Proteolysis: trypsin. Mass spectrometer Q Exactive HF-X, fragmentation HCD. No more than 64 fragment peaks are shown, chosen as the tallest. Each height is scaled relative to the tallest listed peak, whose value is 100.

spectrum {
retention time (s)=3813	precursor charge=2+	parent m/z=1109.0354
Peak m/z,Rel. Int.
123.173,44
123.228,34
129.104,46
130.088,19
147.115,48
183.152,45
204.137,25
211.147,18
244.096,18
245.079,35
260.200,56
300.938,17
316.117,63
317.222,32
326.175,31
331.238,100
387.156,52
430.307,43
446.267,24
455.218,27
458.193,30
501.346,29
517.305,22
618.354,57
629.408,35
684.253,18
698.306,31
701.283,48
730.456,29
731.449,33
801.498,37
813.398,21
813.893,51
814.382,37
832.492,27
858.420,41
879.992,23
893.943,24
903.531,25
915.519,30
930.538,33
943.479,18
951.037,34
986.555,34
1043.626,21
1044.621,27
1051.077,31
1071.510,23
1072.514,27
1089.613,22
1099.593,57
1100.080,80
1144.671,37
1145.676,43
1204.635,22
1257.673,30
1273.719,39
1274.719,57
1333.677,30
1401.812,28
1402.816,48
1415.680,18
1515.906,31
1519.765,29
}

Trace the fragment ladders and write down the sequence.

From precursor m/z 1109.0354 and charge 2+, the neutral mass comes to 2216.056 Da.

From a start of water plus a proton (19.018), the y ions read from the C-terminal end:
y1 147.115: +128.097 = K
y2 204.137: +57.022 = G
y3 317.222: +113.085 = L/I
y4 446.267: +129.045 = E
y5 517.305: +71.038 = A
y6 618.354: +101.049 = T
y8 832.492: +214.138 = maybe L/I + T; order not shown
y9 903.531: +71.039 = A
y10 1089.613: +186.082 = W
y11 1204.635: +115.022 = D
y12 1333.677: +129.042 = E
y13 1519.765: +186.088 = W
Last y ion to MH+: 697.30 = an unresolved gap

The b ladder begins at 1.007 (a proton) and is read from the N-terminus:
b2 211.147: +210.140 = maybe L/I + P; order not shown
b3 326.175: +115.028 = D
b4 455.218: +129.043 = E
b6 698.306: +243.088 = maybe D + Q, or E + N, or G + W; order not shown

These steps get as far as <210.140>DE<243.088>WEDWA<214.138>TAELGK, leaving the gaps open. Mass does not tell L from I, so L stands for either.

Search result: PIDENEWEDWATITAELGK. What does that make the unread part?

210.140: PI, 210.137 by calculation
243.088: NE, 243.086 by calculation
214.138: TI, 214.132 by calculation
Its calculated mass is 2216.027 Da, and the precursor gives 2216.056.

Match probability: 99%
Peak identities: {"y1": 147.115, "y2": 204.137, "y3": 317.222, "y4": 446.267, "y5": 517.305, "y6": 618.354, "y8": 832.492, "y9": 903.531, "y10": 1089.613, "y11": 1204.635, "y12": 1333.677, "y13": 1519.765, "b2": 211.147, "b3": 326.175, "b4": 455.218, "b6": 698.306, "y1-H2O": 129.104, "y1-NH3": 130.088, "a2": 183.152}